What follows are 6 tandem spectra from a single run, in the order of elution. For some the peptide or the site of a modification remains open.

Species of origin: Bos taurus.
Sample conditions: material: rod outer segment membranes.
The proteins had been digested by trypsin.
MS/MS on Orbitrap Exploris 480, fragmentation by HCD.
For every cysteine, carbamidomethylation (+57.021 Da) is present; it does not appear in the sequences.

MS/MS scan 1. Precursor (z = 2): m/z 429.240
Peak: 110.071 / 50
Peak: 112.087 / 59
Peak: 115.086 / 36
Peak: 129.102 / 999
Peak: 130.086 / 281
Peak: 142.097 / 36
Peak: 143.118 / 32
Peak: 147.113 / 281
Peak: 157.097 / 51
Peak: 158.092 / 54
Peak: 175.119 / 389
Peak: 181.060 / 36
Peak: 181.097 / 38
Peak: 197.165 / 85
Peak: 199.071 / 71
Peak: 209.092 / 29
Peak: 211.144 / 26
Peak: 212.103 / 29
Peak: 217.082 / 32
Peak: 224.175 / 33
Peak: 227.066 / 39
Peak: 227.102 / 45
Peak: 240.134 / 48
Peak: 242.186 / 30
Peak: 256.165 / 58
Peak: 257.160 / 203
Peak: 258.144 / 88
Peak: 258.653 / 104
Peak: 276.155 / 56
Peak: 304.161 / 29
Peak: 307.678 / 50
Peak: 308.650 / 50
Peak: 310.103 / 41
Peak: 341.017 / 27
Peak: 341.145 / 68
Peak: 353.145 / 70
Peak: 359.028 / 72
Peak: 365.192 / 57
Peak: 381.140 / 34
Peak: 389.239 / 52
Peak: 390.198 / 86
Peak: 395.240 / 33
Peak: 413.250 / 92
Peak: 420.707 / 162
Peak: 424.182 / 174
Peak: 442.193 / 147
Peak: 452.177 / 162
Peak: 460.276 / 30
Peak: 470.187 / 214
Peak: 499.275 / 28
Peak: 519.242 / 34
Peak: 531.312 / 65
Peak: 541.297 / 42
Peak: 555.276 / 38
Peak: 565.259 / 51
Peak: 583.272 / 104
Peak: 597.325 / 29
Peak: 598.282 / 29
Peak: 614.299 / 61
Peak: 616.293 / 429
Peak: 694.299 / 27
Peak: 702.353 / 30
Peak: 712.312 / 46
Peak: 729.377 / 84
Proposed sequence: KLPENEK
Match probability: 99%
Alternative assignments: -
Backbone bonds with an ion: 6 of 6
Specificity: one end was not made by the enzyme
Identified fragments:
129.102 y1-H2O
616.293 y5
147.113 y1
130.086 y1-NH3
470.187 internal-PENE
258.144 y2-H2O
390.198 y3
729.377 y6
341.145 internal-PEN
365.192 y6++
276.155 y2
308.650 y5++
519.242 y4
224.175 b2-H2O
242.186 b2
598.282 y5-H2O

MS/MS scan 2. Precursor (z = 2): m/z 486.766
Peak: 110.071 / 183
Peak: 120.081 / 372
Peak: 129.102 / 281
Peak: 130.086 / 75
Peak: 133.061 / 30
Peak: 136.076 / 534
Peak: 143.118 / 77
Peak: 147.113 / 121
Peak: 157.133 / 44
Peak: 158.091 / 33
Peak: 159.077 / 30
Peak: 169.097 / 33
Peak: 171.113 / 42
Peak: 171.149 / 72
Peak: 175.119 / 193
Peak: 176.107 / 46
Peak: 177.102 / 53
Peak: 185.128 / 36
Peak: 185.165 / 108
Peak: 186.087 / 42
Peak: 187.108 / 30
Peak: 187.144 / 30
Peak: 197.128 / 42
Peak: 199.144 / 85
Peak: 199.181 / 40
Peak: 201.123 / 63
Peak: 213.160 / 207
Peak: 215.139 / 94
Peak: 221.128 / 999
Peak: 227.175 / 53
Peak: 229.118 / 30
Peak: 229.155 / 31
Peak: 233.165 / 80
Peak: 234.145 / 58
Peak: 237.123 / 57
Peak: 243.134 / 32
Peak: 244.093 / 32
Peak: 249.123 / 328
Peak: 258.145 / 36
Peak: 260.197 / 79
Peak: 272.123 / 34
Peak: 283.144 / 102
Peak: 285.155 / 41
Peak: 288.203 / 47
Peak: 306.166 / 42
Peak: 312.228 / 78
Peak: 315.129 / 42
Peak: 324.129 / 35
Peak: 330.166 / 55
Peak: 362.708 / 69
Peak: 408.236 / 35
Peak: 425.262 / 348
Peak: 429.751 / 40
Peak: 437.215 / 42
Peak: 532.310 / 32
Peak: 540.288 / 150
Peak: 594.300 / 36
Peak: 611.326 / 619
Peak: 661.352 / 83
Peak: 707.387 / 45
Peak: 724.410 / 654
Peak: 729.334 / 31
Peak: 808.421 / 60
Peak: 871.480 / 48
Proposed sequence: TFIADHIR
Match probability: 99%
Alternative assignments: -
Backbone bonds with an ion: 7 of 7
Specificity: one end was not made by the enzyme
Identified fragments:
221.128 a2
724.410 y6
611.326 y5
120.081 imm. F
425.262 y3
249.123 b2
175.119 y1
110.071 imm. H
540.288 y4
362.708 y6++
871.480 y7
288.203 y2
707.387 y6-NH3
157.133 internal-IA-CO
306.166 y5++
437.215 internal-IADH
185.128 internal-IA
594.300 y5-NH3
408.236 y3-NH3
324.129 internal-ADH
158.091 y1-NH3

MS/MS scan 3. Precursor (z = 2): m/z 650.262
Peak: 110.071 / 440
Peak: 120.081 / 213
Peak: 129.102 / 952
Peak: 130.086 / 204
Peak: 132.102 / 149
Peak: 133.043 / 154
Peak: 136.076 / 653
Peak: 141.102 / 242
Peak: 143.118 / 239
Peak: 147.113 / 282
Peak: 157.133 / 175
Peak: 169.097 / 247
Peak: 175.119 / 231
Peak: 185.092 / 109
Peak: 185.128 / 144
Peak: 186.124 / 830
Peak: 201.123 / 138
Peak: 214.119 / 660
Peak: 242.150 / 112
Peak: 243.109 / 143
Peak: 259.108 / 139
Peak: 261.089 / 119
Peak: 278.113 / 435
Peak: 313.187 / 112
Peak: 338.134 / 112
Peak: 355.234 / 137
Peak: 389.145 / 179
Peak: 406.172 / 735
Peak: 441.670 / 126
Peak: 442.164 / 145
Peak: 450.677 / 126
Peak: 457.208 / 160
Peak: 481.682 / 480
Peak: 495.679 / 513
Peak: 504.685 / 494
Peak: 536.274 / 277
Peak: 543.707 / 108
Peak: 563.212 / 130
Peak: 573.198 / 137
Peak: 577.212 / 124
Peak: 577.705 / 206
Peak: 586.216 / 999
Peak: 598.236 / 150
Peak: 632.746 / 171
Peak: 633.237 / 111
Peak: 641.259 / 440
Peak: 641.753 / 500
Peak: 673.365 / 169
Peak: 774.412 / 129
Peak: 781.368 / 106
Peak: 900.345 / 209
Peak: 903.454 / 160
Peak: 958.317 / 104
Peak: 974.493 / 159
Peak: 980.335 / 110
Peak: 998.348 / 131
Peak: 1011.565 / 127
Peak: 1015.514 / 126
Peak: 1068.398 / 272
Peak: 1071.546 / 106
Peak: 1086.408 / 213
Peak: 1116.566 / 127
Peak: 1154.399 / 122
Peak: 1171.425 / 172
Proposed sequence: no confident match

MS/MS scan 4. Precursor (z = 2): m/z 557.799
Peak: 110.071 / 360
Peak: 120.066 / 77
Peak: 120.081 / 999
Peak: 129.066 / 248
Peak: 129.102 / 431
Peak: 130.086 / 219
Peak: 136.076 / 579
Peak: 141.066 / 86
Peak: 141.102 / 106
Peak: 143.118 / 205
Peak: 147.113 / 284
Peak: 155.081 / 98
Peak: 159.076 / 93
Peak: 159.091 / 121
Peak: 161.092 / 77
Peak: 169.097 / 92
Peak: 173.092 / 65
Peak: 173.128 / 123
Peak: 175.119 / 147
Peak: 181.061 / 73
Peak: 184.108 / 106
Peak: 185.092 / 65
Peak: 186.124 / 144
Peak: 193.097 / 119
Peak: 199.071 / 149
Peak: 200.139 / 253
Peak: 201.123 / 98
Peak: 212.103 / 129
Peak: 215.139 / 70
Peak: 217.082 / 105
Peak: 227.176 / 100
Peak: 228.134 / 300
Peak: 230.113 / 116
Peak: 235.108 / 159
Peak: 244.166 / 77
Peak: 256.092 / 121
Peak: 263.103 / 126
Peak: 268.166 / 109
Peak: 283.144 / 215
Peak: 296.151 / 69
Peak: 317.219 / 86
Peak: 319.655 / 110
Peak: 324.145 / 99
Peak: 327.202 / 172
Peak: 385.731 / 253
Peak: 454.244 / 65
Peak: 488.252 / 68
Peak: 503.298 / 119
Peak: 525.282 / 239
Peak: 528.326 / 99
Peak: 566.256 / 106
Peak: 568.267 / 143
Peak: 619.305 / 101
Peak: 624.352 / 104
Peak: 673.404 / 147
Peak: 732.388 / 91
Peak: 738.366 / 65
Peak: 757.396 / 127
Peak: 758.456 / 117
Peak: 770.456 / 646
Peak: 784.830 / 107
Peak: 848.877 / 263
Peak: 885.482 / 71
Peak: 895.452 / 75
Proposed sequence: AGTDPGLWAVK
Match probability: 99%
Alternative assignments: -
Backbone bonds with an ion: 7 of 10
Specificity: one end was not made by the enzyme
Identified fragments:
770.456 y7
129.102 y1-H2O
147.113 y1
385.731 y7++
129.066 b2
525.282 internal-PGLWA
130.086 y1-NH3
673.404 y6
212.103 b3-H2O
159.091 imm. W
503.298 y4
230.113 b3
268.166 internal-PGL
624.352 internal-PGLWAV
317.219 y3
885.482 y8
454.244 internal-PGLW

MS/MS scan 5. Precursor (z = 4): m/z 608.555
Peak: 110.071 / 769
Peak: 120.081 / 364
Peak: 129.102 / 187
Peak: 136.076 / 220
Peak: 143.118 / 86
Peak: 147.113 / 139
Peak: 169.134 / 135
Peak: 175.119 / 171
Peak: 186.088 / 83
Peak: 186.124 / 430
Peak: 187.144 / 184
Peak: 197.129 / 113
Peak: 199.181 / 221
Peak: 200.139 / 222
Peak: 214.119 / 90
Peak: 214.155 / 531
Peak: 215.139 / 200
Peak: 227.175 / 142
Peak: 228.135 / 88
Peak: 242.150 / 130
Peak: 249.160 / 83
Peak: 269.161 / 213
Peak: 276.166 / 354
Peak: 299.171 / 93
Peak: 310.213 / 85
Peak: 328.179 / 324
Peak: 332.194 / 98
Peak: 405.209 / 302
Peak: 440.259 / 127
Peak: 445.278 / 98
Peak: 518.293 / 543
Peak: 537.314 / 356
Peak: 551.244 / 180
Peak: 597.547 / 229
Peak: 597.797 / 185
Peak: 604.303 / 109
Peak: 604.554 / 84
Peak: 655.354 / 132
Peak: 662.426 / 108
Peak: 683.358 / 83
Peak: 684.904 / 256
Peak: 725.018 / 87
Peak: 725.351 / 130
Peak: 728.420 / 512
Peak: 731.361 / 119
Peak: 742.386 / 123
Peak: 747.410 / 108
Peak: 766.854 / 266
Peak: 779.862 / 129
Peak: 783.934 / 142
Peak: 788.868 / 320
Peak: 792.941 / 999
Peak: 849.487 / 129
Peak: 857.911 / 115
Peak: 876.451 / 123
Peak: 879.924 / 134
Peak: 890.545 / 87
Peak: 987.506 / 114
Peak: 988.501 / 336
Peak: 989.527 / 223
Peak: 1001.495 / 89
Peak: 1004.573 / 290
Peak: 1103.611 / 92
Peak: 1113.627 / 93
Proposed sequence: LTLYDIAHTPGVAADLSHIETR and a potassium ion in place of a proton (+37.956 Da), position not fixed by the fragments
Match probability: 40%
Alternative assignments: -
Identified fragments:
110.071 imm. H
518.293 y4
276.166 y2
328.179 y5++
788.868 b15++
405.209 y3
136.076 imm. Y
215.139 b2
187.144 a2
175.119 y1
879.924 b17-H2O++
655.354 y5
725.351 y6-NH3
242.150 internal-VAA
779.862 b15-H2O++
742.386 y6
731.361 b14++
197.129 b2-H2O
604.303 p-NH3++++
299.171 internal-GVAA
228.135 internal-GVA
310.213 b3-H2O
604.554 p-NH3++++ isotope
683.358 y13++

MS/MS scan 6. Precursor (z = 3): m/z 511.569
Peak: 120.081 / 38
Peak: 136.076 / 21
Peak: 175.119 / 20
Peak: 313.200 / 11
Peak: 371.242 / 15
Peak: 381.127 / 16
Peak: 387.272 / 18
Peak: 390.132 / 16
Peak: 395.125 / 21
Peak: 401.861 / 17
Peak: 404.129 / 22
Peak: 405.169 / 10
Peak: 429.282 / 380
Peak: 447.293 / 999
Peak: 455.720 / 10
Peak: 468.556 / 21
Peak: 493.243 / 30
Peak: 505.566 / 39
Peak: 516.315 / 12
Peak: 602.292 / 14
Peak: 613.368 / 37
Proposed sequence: EAEYFELPELVR with a calcium ion in place of two protons (+37.947 Da) (unlocalised)
Match probability: 40%
Alternative assignments: -
Identified fragments:
505.566 p-H2O+++
120.081 imm. F
613.368 y5
468.556 y11+++
136.076 imm. Y
175.119 y1
387.272 y3
401.861 y9+++
602.292 y9++
516.315 y4